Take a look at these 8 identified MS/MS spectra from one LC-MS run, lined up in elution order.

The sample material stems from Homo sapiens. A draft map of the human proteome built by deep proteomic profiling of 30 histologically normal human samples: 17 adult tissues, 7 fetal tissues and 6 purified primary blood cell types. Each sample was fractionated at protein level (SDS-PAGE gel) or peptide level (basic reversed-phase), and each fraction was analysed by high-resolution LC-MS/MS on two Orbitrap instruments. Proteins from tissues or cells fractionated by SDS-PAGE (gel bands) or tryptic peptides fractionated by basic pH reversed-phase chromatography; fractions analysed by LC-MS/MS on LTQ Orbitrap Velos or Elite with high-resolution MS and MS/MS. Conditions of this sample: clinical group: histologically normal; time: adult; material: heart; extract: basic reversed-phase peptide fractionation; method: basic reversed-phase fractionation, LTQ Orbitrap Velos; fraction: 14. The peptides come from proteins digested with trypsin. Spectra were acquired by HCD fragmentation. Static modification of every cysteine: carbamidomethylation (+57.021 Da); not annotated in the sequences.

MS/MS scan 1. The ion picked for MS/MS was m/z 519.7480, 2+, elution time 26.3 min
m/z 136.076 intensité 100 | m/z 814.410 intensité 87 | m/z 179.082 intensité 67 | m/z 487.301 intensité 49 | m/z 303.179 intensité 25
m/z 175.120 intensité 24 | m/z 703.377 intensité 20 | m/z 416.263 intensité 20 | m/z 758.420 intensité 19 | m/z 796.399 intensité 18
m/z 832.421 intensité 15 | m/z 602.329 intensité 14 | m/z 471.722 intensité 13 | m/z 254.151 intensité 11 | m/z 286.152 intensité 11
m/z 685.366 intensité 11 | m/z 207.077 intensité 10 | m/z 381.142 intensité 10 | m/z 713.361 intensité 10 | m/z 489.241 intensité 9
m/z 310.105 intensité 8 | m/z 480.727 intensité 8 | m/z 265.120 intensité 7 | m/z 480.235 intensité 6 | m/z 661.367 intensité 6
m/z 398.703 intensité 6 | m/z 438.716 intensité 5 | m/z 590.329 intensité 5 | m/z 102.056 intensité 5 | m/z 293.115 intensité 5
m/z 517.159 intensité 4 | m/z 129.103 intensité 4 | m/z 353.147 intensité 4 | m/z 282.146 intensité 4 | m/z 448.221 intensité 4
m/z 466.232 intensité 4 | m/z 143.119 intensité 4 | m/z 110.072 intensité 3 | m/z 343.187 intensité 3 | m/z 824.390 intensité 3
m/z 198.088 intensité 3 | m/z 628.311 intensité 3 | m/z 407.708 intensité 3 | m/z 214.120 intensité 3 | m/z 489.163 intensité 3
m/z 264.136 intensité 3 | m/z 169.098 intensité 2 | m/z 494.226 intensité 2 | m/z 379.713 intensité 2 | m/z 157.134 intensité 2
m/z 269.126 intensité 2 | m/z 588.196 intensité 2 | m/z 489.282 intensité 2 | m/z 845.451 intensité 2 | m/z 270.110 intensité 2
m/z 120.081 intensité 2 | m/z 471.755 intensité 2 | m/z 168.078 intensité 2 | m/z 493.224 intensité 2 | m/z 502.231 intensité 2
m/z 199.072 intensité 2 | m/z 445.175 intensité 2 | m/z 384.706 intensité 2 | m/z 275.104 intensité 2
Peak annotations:
mz,ion
136.076,Y immonium
814.410,y(7)-18
179.082,a(1)
487.301,y(4)
303.179,y(2)
175.120,y(1)
703.377,y(6)
416.263,y(3)
832.421,y(7)
602.329,y(5)
286.152,y(2)-17
685.366,y(6)-18
207.077,b(1)
102.056,E immonium
343.187,y(6)-18^2
407.708,y(7)-18^2
Top hit: [+43.0058]-YETDAIQR
ID confidence: 99%

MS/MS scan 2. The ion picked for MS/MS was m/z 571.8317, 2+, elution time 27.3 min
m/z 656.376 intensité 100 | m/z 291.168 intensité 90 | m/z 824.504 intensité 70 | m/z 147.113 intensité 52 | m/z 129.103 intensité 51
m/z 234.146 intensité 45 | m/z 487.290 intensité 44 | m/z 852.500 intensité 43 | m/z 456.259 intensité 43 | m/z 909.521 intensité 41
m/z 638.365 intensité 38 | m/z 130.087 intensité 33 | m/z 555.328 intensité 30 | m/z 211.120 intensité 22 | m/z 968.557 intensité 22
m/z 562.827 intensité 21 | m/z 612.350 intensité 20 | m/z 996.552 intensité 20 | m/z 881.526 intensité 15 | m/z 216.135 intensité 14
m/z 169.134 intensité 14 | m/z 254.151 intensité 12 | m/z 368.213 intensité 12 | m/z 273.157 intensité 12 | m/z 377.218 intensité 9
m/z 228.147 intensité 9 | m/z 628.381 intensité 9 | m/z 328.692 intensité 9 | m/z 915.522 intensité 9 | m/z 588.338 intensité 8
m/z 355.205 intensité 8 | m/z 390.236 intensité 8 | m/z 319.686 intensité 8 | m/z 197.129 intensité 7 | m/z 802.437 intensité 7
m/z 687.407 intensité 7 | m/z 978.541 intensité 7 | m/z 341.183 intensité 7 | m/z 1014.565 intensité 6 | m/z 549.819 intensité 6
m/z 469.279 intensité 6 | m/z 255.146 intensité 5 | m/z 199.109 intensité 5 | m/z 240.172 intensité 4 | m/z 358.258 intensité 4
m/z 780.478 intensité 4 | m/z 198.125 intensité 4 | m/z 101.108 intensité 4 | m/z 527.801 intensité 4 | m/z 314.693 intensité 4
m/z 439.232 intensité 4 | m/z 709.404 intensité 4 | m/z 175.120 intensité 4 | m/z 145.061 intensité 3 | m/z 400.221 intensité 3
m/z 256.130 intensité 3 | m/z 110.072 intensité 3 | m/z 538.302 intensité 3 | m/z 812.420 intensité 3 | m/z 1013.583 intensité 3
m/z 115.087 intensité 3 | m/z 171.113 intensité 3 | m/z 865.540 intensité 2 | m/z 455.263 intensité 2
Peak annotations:
mz,ion
656.376,b(6)
291.168,y(3)
824.504,a(8)
147.113,y(1)
129.103,y(1)-18
234.146,y(2)
487.290,y(5)
852.500,b(8)
456.259,b(4)
909.521,b(9)
638.365,b(6)-18
130.087,y(1)-17
555.328,b(5)
211.120,b(2)-17
968.557,a(10)
562.827,precursor-18^2
996.552,b(10)
881.526,a(9)
216.135,y(2)-18
169.134,int(PV-28)
254.151,int(PVG)
368.213,b(7)-18^2
273.157,y(3)-18
377.218,b(7)^2
228.147,b(2)
628.381,a(6)
328.692,b(6)^2
915.522,y(9)
588.338,y(6)
390.236,y(4)
319.686,b(6)-18^2
197.129,int(PV)
802.437,y(8)
687.407,y(7)
978.541,b(10)-18
341.183,int(PVGS)
469.279,y(5)-18
199.109,int(TP)
101.108,K immonium
527.801,y(10)-17^2
439.232,b(4)-17
145.061,int(GS)
538.302,b(5)-17
171.113,int(TP-28)
455.263,b(9)^2
Top hit: ARIDVTPVGSK
ID confidence: 99%

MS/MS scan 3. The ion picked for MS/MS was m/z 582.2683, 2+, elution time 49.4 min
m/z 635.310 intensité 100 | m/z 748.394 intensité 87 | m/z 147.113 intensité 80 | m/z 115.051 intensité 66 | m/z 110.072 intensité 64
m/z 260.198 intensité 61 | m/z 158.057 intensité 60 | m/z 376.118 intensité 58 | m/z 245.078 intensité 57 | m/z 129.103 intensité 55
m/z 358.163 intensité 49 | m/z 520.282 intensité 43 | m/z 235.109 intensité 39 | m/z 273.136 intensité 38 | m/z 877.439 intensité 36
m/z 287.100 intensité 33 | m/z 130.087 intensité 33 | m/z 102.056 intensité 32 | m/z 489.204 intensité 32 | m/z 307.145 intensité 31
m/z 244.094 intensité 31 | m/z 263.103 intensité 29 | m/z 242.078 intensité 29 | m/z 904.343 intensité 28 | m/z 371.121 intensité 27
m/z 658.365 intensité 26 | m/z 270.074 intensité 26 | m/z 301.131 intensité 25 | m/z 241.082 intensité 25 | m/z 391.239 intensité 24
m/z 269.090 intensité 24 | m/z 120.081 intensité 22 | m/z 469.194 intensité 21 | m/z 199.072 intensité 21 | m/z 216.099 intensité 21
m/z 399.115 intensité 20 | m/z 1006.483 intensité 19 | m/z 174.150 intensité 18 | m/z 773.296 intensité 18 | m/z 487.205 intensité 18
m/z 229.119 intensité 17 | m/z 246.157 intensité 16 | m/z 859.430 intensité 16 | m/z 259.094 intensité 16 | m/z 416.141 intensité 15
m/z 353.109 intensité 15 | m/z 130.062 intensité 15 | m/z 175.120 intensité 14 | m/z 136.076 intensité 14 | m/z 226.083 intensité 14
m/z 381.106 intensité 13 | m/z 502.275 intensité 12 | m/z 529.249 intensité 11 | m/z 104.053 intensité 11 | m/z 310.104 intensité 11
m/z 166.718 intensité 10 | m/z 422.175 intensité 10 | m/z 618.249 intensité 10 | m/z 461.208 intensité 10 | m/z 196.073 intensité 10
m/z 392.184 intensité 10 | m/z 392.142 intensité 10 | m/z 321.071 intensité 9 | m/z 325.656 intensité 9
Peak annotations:
mz,ion
635.310,y(5)
748.394,y(6)
147.113,y(1)
260.198,y(2)
158.057,b(1)
376.118,int(DEM)
245.078,int(DE)
129.103,y(1)-18
358.163,int(EID)
520.282,y(4)
877.439,y(7)
287.100,b(2)
130.087,y(1)-17
102.056,E immonium
489.204,int(IDEM)
904.343,b(7)
270.074,b(2)-17
241.082,int(EE-18)
391.239,y(3)
269.090,b(2)-18
399.115,b(3)-17
1006.483,y(8)
773.296,b(6)
487.205,int(EEID)
229.119,int(ID)
859.430,y(7)-18
259.094,int(EE)
416.141,b(3)
130.062,a(1)
502.275,y(4)-18
104.053,M immonium
Top hit: [+43.0058]-NEEIDEMIK
ID confidence: 99%

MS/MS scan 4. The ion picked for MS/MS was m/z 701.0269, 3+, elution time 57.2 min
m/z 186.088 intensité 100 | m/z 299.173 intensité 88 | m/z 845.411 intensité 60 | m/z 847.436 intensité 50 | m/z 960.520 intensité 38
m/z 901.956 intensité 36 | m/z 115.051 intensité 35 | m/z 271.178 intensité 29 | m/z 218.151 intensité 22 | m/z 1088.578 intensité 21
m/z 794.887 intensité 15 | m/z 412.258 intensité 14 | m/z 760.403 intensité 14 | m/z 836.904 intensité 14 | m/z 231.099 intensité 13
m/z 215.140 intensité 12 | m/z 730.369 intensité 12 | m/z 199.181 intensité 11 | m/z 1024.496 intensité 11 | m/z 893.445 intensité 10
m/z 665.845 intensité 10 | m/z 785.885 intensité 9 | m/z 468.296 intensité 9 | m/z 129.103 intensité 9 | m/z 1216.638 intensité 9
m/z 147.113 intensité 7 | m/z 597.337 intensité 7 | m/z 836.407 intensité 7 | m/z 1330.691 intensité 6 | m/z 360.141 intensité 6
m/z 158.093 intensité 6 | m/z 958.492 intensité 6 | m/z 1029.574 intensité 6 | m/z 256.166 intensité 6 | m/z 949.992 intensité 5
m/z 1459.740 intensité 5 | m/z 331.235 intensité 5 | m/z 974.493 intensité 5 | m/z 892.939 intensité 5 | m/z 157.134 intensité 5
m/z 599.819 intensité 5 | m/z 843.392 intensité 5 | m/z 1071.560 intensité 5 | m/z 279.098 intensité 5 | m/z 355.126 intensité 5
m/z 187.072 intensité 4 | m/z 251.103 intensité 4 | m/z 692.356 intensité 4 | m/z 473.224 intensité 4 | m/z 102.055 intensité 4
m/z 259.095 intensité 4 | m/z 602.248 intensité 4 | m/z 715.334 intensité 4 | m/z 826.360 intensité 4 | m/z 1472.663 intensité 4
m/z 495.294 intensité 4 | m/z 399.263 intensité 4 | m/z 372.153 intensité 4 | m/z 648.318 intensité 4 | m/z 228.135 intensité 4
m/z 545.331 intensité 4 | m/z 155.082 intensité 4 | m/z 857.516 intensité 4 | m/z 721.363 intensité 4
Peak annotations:
mz,ion
186.088,b(2)
299.173,b(3)
845.411,y(14)^2
847.436,y(7)
960.520,y(8)
901.956,y(15)^2
115.051,b(1)
271.178,a(3)
218.151,y(2)
1088.578,y(9)
794.887,y(13)^2
412.258,b(4)
760.403,y(6)
836.904,y(14)-17^2
231.099,int(TE)
215.140,int(IT)
730.369,y(12)^2
893.445,y(15)-17^2
665.845,y(11)^2
785.885,y(13)-18^2
468.296,y(4)
129.103,y(1)-18
1216.638,y(10)
147.113,y(1)
597.337,y(5)
836.407,y(14)-18^2
1330.691,y(11)
360.141,int(TEE)
158.093,a(2)
958.492,y(16)^2
949.992,y(16)-17^2
331.235,y(3)
599.819,y(10)-18^2
1071.560,y(9)-17
251.103,int(SY)
473.224,int(ITEE)
102.055,E immonium
259.095,int(EE)
495.294,b(5)-18
399.263,int(ALIT)
372.153,int(ENQ)
721.363,y(12)-18^2
Top hit: [+43.0058]-AALITEENQQLSYEHIAK
ID confidence: 99%

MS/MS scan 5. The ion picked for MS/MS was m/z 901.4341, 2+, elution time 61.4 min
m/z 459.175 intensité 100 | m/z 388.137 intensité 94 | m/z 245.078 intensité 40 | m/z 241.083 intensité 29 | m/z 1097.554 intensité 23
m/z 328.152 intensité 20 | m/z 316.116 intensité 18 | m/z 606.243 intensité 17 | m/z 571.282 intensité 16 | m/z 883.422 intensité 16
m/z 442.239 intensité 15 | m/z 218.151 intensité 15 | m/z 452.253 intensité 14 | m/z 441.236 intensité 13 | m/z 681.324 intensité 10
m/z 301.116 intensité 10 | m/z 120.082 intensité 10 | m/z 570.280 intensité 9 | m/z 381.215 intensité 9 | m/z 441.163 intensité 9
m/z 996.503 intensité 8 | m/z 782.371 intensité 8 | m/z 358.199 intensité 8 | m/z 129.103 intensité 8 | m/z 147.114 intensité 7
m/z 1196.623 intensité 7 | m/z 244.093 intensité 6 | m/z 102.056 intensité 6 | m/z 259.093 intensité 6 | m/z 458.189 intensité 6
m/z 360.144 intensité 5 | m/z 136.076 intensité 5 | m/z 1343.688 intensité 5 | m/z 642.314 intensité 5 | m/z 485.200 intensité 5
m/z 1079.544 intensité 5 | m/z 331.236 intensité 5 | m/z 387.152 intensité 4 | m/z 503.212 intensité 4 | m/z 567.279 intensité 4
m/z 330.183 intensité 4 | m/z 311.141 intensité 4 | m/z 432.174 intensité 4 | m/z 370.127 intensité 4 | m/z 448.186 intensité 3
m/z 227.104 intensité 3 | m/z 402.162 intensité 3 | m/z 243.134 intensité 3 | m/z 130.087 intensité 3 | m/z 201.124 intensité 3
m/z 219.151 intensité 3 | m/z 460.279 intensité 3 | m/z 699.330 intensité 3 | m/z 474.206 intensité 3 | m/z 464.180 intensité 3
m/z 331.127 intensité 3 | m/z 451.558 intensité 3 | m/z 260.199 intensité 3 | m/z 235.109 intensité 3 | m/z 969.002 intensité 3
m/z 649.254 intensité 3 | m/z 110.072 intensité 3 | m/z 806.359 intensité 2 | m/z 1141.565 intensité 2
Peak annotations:
mz,ion
1097.554,y(10)
883.422,y(8)
218.151,y(2)
452.253,y(4)
681.324,y(6)
301.116,int(NDA)
120.082,F immonium
381.215,y(3)
996.503,y(9)
782.371,y(7)
129.103,y(1)-18
147.114,y(1)
1196.623,y(11)
244.093,int(DQ)
136.076,Y immonium
1343.688,y(12)
1079.544,y(10)-18
567.279,y(5)
432.174,int(TTND)
402.162,int(TNDA)
130.087,y(1)-17
201.124,y(2)-17
464.180,int(NDAY)
331.127,int(TND)
235.109,int(AY)
Top hit: [+43.0058]-TDQAFVTLTTNDAYAK
ID confidence: 99%

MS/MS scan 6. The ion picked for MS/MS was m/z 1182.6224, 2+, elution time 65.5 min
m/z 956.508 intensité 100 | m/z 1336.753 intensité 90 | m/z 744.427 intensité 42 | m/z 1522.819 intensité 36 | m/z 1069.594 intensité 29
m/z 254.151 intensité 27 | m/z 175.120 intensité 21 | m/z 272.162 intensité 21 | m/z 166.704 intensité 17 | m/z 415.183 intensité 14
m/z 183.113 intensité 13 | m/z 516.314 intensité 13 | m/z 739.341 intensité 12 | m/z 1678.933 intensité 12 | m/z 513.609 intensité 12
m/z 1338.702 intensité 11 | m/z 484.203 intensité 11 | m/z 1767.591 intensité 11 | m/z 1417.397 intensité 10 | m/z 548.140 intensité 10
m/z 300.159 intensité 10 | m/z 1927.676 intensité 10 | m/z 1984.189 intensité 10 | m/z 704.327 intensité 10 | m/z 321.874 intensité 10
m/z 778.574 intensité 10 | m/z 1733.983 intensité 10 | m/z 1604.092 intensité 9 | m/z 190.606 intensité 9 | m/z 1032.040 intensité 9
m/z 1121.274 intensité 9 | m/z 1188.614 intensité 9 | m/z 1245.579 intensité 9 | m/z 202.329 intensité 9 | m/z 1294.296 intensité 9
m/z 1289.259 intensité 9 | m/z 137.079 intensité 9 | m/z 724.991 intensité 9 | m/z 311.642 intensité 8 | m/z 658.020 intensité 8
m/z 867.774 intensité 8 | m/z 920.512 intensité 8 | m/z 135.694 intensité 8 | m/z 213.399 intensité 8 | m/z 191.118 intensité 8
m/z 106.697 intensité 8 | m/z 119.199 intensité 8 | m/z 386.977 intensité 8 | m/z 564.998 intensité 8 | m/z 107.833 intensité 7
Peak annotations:
mz,ion
956.508,y(8)
1336.753,y(12)
744.427,y(6)
1522.819,y(14)
1069.594,y(9)
254.151,b(3)-18
175.120,y(1)
272.162,b(3)
415.183,int(AIN[+0.9840]D)
183.113,b(2)-18
516.314,y(4)
300.159,int(AIN[+0.9840])
Top hit: ISAIN[+0.9840]DAGVGEPAVIPDVEIVER
ID confidence: 90%

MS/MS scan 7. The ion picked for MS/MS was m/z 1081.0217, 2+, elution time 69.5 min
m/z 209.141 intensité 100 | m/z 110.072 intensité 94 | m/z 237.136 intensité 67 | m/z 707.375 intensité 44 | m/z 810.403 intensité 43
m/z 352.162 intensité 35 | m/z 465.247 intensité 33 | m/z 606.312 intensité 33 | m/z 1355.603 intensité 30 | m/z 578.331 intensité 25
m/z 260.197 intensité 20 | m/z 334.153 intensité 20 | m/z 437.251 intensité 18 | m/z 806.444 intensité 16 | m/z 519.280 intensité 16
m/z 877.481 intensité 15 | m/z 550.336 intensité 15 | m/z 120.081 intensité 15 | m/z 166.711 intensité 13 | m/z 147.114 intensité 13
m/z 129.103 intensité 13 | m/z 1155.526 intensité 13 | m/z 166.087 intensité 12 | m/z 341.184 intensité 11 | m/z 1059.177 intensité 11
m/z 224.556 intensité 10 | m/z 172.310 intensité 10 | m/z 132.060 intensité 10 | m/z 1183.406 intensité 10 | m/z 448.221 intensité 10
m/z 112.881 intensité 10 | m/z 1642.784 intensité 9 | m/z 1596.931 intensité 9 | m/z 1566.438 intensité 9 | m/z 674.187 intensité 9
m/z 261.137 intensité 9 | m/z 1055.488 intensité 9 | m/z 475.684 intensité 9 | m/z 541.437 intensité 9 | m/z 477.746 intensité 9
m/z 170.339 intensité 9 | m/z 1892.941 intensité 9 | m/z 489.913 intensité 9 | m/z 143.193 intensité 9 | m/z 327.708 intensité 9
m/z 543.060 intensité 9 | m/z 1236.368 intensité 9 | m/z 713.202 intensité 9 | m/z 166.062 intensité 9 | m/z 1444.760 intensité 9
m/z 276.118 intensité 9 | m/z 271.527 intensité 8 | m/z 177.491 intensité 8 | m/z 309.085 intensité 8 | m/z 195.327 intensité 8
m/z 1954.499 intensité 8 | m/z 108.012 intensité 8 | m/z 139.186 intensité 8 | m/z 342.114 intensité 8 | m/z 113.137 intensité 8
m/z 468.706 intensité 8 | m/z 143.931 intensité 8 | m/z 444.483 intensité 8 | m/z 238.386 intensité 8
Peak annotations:
mz,ion
209.141,a(2)
110.072,H immonium
237.136,b(2)
707.375,b(6)
810.403,y(8)
352.162,b(3)
465.247,b(4)
606.312,y(6)
1355.603,y(13)
578.331,b(5)
260.197,y(2)
334.153,b(3)-18
437.251,a(4)
806.444,b(7)
519.280,y(5)
877.481,b(8)
550.336,a(5)
120.081,F immonium
147.114,y(1)
129.103,y(1)-18
1155.526,y(11)
Top hit: HVDLLEVAQ[+0.9840]ETDGFSGSDLK
ID confidence: 99%

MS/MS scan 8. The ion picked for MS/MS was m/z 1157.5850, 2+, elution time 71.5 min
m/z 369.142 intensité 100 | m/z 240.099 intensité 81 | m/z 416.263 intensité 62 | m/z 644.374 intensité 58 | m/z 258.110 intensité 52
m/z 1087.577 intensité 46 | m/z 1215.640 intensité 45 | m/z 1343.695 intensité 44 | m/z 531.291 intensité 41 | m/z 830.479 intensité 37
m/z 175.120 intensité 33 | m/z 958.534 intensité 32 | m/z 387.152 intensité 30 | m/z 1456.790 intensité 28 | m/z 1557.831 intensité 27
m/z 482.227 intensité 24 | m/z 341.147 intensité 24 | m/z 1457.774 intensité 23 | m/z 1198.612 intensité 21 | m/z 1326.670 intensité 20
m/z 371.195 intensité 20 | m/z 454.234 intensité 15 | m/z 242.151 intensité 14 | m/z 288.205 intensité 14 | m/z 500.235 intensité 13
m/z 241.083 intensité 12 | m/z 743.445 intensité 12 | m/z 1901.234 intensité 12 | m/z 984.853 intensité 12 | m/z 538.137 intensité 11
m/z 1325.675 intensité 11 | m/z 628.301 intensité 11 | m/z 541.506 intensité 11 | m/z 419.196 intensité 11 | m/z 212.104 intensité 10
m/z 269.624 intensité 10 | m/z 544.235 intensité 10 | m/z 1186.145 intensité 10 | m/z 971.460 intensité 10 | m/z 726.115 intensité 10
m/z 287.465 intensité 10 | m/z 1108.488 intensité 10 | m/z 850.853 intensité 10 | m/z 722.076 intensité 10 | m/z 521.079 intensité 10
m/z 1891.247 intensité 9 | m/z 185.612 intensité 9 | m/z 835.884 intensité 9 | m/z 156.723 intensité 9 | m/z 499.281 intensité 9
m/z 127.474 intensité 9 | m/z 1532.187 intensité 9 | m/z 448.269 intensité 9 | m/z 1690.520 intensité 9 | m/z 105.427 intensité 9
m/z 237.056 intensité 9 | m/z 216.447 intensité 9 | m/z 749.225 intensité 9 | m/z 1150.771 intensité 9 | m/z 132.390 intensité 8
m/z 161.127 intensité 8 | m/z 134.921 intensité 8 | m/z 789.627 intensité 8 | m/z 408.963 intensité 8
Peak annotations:
mz,ion
369.142,b(3)-18
240.099,b(2)-18
416.263,y(3)
644.374,y(5)
258.110,b(2)
1087.577,y(9)
1215.640,y(10)
1343.695,y(11)
531.291,y(4)
830.479,y(7)
175.120,y(1)
958.534,y(8)
387.152,b(3)
1456.790,y(12)
1557.831,y(13)
482.227,b(4)-18
1198.612,y(10)-17
1326.670,y(11)-17
371.195,int(QEL)
242.151,int(LQ)
288.205,y(2)
500.235,b(4)
241.083,b(2)-17
743.445,y(6)
1325.675,y(11)-18
628.301,b(5)
Top hit: EQELQQ[+0.9840]TLQQEQSVLDQLR
ID confidence: 85%
Other candidates: EQELQ[+0.9840]QTLQQEQSVLDQLR [15%]
Localization is not certain.